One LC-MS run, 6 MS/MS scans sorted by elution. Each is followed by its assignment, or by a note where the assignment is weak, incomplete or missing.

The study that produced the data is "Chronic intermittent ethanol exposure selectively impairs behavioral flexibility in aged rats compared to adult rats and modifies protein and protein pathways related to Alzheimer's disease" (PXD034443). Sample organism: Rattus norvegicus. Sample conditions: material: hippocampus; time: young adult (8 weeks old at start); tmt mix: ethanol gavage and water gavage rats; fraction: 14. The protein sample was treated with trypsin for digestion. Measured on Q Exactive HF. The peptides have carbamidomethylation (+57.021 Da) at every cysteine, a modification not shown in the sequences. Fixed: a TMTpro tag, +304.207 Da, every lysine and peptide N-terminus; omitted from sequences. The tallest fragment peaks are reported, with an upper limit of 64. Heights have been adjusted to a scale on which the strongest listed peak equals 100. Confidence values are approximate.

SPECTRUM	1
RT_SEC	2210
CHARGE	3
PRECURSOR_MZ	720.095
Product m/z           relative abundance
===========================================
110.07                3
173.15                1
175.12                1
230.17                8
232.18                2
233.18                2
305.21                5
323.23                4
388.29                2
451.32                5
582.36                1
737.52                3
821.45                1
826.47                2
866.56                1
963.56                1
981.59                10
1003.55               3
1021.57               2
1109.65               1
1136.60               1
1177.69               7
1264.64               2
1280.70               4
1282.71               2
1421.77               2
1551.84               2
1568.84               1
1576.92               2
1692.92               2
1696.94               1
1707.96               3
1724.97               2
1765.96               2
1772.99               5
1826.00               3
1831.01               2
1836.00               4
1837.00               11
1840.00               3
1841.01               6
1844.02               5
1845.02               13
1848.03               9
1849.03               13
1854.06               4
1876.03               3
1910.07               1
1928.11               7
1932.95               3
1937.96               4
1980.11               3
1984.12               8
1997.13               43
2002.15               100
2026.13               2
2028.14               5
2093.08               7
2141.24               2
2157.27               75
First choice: none found
Observed mass: 2157.263 Da

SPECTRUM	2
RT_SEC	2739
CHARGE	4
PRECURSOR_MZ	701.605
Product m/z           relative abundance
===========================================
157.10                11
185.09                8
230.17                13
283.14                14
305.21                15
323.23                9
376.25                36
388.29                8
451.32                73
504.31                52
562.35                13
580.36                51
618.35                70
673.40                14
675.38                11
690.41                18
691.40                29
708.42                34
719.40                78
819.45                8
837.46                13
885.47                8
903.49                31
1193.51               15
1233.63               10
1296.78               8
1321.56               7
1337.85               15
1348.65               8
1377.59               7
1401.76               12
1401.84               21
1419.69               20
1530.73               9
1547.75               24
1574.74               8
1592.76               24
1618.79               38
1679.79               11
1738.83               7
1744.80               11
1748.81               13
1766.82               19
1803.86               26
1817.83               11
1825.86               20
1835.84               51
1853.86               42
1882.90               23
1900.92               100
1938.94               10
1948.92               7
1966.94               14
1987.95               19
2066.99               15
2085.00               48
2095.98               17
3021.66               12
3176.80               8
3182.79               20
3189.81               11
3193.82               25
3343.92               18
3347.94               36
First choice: AQNTPSPGQAQADSSSLEQEK and a sodium ion in place of a proton (+21.982 Da), position not fixed by the fragments
Estimated confidence: 0.90
Observed mass: 2802.391 Da
Peak labels: {"157.10": "int(PS-CO)", "185.09": "int(PS)", "283.14": "int(PGQ)", "305.21": "tag ion", "376.25": "b1", "451.32": "y1", "504.31": "b2", "562.35": "y2-H2O", "580.36": "y2", "618.35": "b3", "690.41": "y3-H2O", "691.40": "y3-NH3", "708.42": "y3", "719.40": "b4", "819.45": "y4-H2O", "837.46": "y4", "885.47": "b6-H2O", "903.49": "b6", "1348.65": "y9", "1419.69": "y10", "1530.73": "y11-NH3", "1547.75": "y11", "1574.74": "b13-H2O", "1592.76": "b13", "1618.79": "y12", "1679.79": "b14", "1738.83": "a15", "1748.81": "b15-H2O", "1766.82": "b15", "1803.86": "y14", "1825.86": "a16", "1835.84": "b16-H2O", "1853.86": "b16", "1882.90": "y15-H2O", "1900.92": "y15", "1938.94": "a17", "1948.92": "b17-H2O", "1966.94": "b17", "1987.95": "y16", "2066.99": "y17-H2O", "2085.00": "y17", "2095.98": "b18"}

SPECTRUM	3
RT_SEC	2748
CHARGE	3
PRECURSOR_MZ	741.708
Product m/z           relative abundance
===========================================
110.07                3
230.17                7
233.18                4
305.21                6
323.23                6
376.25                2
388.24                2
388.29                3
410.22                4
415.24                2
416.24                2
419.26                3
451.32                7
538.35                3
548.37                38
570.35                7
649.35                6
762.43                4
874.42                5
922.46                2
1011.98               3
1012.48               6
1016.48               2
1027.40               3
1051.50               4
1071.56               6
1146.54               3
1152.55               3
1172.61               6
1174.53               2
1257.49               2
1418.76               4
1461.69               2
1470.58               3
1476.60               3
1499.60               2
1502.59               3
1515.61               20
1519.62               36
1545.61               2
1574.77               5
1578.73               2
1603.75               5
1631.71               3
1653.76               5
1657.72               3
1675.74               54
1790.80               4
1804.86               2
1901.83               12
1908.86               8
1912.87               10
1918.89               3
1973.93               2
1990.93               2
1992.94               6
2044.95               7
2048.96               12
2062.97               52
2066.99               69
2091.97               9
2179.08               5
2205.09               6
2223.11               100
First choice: unidentified
Observed mass: 2222.102 Da

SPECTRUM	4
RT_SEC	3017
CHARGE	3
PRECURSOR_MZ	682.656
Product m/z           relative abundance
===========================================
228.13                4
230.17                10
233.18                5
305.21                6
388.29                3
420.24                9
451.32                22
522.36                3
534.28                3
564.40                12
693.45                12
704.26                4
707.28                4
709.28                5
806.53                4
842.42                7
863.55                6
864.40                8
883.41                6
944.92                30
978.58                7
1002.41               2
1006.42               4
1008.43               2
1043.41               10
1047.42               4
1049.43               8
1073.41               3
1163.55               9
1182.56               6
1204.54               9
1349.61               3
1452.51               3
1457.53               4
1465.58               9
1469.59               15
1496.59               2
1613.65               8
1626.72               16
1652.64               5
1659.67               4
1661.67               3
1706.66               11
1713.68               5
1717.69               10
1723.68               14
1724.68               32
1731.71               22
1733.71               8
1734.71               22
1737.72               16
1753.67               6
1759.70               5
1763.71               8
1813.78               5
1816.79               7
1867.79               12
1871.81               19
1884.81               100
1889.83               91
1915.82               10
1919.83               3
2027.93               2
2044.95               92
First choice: DNYGELADCCAK + a sodium ion in place of a proton (+21.982 Da) (site open)
Estimated confidence: 0.40
Alternative assignments: something unlisted (0.60)
Observed mass: 2044.946 Da
Peak labels: {"305.21": "tag ion", "420.24": "b1", "451.32": "y1", "522.36": "y2", "534.28": "b2", "842.42": "y4", "883.41": "b5", "1163.55": "y7", "1204.54": "b8", "1349.61": "y9", "1626.72": "y11"}

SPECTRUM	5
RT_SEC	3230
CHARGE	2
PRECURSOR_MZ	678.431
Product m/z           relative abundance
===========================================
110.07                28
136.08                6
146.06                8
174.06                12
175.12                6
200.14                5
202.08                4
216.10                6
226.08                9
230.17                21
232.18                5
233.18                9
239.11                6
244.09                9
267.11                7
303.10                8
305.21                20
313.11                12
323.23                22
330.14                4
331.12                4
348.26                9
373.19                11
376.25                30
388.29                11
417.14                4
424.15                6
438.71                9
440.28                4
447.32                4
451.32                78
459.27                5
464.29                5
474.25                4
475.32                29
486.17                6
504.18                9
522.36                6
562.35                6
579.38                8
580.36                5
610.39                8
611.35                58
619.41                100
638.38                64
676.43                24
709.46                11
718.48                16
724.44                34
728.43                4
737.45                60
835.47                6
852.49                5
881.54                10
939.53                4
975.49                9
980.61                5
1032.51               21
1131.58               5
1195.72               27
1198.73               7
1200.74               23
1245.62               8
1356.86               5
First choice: AVYVPAK
Estimated confidence: 0.99
Observed mass: 1354.847 Da
Peak labels: {"136.08": "immonium Y", "305.21": "tag ion", "348.26": "a1", "376.25": "b1", "447.32": "a2", "451.32": "y1", "475.32": "b2", "522.36": "y2", "610.39": "a3", "619.41": "y3", "638.38": "b3", "709.46": "a4", "718.48": "y4", "737.45": "b4", "881.54": "y5", "980.61": "y6"}

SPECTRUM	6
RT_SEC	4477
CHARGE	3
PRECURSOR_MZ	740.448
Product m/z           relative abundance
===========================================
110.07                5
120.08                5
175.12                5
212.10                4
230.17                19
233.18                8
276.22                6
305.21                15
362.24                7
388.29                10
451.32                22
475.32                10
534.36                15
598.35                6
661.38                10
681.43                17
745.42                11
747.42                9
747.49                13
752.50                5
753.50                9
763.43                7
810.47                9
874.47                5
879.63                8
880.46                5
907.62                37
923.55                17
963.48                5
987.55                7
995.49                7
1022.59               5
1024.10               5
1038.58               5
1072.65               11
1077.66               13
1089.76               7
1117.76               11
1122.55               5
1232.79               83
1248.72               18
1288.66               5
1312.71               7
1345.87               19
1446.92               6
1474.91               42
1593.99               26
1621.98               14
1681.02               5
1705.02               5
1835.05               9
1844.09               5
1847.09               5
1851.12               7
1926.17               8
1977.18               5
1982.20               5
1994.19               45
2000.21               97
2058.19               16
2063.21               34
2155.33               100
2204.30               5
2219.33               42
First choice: GLKPLDIEFM[Oxidation]K
Estimated confidence: 0.99
Observed mass: 2218.322 Da
Specificity: one end was not made by the enzyme
Peak labels: {"120.08": "immonium F", "305.21": "tag ion", "362.24": "b1", "451.32": "y1", "475.32": "b2", "534.36": "y2-CH4SO", "598.35": "y2", "681.43": "y3-CH4SO", "745.42": "y3", "810.47": "y4-CH4SO", "874.47": "y4", "879.63": "a3", "907.62": "b3", "923.55": "y5-CH4SO", "987.55": "y5", "1038.58": "y6-CH4SO", "1089.76": "a5", "1117.76": "b5", "1232.79": "b6", "1248.72": "y8-CH4SO", "1312.71": "y8", "1345.87": "b7", "1446.92": "a8", "1474.91": "b8", "1593.99": "a9", "1621.98": "b9", "1681.02": "y9-CH4SO", "1705.02": "b10-CH4SO", "2219.33": "prec"}